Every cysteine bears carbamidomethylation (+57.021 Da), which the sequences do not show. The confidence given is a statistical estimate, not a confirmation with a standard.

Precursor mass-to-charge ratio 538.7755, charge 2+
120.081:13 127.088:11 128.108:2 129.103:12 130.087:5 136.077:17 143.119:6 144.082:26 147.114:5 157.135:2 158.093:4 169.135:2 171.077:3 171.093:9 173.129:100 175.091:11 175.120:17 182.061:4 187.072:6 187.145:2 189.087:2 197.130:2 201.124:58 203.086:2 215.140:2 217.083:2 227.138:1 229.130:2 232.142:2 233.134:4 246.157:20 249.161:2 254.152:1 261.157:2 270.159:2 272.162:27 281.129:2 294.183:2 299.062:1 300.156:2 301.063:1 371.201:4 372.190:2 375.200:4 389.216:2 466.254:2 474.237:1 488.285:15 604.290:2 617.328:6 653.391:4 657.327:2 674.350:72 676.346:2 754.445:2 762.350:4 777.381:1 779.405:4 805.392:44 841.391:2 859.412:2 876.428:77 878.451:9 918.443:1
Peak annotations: 175.12 [y1], 246.16 [y2], 375.20 [y3], 488.29 [y4], 617.33 [y5], 674.35 [y6], 805.39 [y7], 876.43 [y8], 201.12 [b2], 272.16 [b3], 158.09 [y1-NH3], 229.13 [y2-NH3], 657.33 [y6-NH3], 254.15 [b3-H2O], 173.13 [a2], 175.09 [int. AM-CO], 187.07 [int. GE], 203.09 [int. AM], 300.16 [int. GEL]
Top hit: SLAMGELEAR - 99%
Backbone bonds with an ion: 8 of 9
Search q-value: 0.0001

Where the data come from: The sample material stems from Arabidopsis thaliana. Soluble protein extracts from 6-day-old seedlings grown on plates with or without the plastid translation inhibitor lincomycin were analysed by DDA proteomics to find chloroplast transit peptide fragments. Wild type and gun1 mutants were compared; the runs here are wild type (Col-0) only. The proteins had been digested by trypsin. Instrument used: Q Exactive.